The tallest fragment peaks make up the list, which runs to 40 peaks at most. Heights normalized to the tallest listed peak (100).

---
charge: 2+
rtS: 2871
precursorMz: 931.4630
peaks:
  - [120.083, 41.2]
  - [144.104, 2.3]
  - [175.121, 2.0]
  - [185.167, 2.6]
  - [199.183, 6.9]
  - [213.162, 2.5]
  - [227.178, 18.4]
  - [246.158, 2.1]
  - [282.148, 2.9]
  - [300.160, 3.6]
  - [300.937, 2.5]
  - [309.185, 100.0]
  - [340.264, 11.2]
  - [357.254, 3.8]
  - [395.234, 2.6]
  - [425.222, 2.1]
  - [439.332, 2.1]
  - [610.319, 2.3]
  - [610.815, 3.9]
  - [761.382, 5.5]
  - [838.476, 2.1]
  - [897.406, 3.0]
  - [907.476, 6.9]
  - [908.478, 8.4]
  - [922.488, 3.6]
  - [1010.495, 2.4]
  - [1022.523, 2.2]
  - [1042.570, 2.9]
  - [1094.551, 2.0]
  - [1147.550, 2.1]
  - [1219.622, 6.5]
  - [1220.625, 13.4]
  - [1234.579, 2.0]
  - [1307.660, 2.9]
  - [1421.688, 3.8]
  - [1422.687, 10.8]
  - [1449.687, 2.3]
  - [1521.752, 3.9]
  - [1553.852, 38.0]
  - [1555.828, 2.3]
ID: (fo)-GITINTSHIEYETEAR (confidence 25%); or GIT(fo)INTSHIEYETEAR (confidence 10%)
Positional isomers that this scan does not fully resolve.
Observed mass: 1860.911 Da
Fragment assignments (top candidate):
- 175.121: y1
- 246.158: y2
- 282.148: b3-H2O
- 300.160: b3
- 395.234: b4-H2O
- 610.319: b6-H2O
- 897.406: y7
- 1010.495: y8
- 1094.551: b10
- 1147.550: y9
- 1234.579: y10
- 1449.687: y12

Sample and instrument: Sample details: material: bacterial cells; medium: meat simulation medium; time: exponential growth phase. Proteolysis: trypsin. MS/MS on Q Exactive HF-X, fragmentation by HCD.